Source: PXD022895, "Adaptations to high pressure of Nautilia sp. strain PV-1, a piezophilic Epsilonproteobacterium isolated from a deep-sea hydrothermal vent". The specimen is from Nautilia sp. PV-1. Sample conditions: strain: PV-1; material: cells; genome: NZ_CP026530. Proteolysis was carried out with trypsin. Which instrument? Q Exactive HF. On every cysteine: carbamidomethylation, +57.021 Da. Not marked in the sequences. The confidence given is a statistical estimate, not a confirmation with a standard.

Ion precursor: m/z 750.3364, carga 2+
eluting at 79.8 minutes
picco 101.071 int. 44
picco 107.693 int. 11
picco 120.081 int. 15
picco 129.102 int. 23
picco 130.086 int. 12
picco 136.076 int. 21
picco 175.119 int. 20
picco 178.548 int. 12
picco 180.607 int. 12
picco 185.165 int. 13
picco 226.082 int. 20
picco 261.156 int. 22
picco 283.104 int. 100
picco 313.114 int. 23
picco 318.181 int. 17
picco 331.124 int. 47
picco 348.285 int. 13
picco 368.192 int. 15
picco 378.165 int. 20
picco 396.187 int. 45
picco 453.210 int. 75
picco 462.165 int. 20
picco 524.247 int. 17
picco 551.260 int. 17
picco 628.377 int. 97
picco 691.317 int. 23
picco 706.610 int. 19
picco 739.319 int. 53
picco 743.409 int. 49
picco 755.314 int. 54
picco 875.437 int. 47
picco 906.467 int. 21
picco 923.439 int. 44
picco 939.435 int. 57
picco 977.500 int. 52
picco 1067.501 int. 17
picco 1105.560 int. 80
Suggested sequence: DSQMVAIGM(+15.99)GMTSR
Conf.: fairly high, 85%
Modified residues: oxidation on M9 | Theoretical neutral mass: 1498.6578 Da | Explained intensity: 30% | From protein: Bifunctional purine biosynthesis protein PurH (purH, B9L973) | Position in protein: 412-425 | Measured neutral mass: 1498.658 Da | Order not shown by the fragments: D1-Q3, A6-I7, G8-M9, G10-S13
Peak assignments: 101.071 = Imm-Q | 175.119 = y1 | 313.114 = b3-H2O | 331.124 = b3 | 378.165 = y7^2 | 462.165 = b4 | 551.260 = y5 | 691.317 = y7-CH4SO | 755.314 = y7 | 875.437 = y9-CH4SO | 939.435 = y9